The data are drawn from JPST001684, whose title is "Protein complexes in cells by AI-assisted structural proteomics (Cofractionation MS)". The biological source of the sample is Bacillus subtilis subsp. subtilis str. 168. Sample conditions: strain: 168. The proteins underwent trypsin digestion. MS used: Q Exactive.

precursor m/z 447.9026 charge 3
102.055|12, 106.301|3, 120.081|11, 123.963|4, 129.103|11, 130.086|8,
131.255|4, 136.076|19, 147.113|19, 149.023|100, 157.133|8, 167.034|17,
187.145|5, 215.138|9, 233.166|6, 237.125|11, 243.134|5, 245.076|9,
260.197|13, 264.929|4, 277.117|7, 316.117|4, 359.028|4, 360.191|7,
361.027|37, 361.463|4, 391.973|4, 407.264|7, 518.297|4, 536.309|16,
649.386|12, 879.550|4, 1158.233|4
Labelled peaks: 147.11 = y1 +K, 260.20 = y2 +L, 407.26 = y3 +F, 536.31 = y4 +E, 649.39 = y5 +I, 215.14 = b2 +IT, 129.10 = y1-H2O, 130.09 = y1-NH3, 518.30 = y4-H2O, 360.19 = b3-H2O, 187.15 = a2, 102.06 = E immonium, 120.08 = F immonium, 136.08 = Y immonium
Best candidate: ITYDEAIEFLK (very high)
Modifications: none
Molecular formula: C63H96N12O20
Cleavages seen: 6 of 10
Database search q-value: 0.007
Protein match: Asparagine--tRNA ligase (asnS, P39772)
Protein positions: 277-287
Organism: Bacillus subtilis
Measured neutral mass: 1340.686 Da